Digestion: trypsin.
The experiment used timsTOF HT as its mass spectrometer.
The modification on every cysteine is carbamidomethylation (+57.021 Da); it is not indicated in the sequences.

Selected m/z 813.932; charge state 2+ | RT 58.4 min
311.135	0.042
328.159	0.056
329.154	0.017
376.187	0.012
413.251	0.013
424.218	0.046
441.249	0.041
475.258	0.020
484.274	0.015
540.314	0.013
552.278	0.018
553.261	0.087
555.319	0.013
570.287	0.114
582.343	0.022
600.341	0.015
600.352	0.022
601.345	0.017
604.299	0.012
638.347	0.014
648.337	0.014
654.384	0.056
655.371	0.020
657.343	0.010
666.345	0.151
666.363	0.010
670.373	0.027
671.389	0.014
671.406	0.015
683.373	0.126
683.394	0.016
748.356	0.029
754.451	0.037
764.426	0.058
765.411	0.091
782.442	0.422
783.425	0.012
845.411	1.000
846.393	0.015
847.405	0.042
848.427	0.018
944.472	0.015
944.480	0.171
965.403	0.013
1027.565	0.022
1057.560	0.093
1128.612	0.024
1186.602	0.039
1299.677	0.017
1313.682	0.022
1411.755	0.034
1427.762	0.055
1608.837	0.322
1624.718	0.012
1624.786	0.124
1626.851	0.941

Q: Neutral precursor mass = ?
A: 1625.849 Da, calculated as (m/z − 1.00728) × 2.

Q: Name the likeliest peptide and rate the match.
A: QAQLELVPGSEVGGSR (prob. 0.99)

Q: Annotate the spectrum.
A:
y4 376.187
y5 475.258
y6 604.299
y8 748.356
y9 845.411
y10 944.480
y11 1057.560
y12 1186.602
y13 1299.677
y14 1427.762
b3 328.159
b4 441.249
b5 570.287
b6 683.373
b7 782.442
b3-17 311.135
b4-17 424.218
b5-18 552.278
b5-17 553.261
b6-17 666.345
b7-18 764.426
b7-17 765.411
a4 413.251
a6 655.371
int(QLEL) 484.274

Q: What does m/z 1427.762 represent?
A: The peak at m/z 1427.762 is the ion y14, which here means the last 14 residues (QLELVPGSEVGGSR), charge 1+.

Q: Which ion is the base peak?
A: The ion observed at m/z 845.411 is y9. It represents the last 9 residues (PGSEVGGSR), charge 1+.

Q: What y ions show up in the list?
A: y4, y5, y6, y8, y9, y10, y11, y12, y13 and y14.

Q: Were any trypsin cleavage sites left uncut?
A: None.